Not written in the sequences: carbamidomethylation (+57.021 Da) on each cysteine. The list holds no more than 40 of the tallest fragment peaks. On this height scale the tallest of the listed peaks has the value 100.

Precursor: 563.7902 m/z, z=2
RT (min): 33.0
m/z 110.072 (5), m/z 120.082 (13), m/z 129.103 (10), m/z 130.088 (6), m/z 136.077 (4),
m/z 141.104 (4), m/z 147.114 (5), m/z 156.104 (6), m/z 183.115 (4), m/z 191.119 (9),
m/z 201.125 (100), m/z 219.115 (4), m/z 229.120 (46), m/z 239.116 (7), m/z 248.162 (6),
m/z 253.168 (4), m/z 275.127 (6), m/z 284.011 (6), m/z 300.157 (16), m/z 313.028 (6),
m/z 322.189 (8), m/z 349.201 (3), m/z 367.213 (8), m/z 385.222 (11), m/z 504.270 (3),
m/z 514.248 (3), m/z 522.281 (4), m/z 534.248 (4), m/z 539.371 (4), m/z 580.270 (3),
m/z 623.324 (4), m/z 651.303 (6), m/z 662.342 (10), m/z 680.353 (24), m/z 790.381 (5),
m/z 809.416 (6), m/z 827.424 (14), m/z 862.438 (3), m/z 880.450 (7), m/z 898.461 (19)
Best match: DIAFGTHHTK (0.99)
Precursor error: +8.1 ppm; Bonds covered: 7 of 9; Taxon: Homo sapiens
Explained peaks:
110.072	immonium H
120.082	immonium F
129.103	y1-H2O
130.088	y1-NH3
147.114	y1
191.119	internal AF-CO
201.125	a2
219.115	internal AF
229.120	b2
239.116	internal TH
248.162	y2
275.127	internal HH
300.157	b3
367.213	y3-H2O
385.222	y3
504.270	y4-H2O
522.281	y4
662.342	y6-H2O
680.353	y6
809.416	y7-H2O
827.424	y7
880.450	y8-H2O
898.461	y8

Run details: The analysed material came from Homo sapiens. Acquired with HCD fragmentation.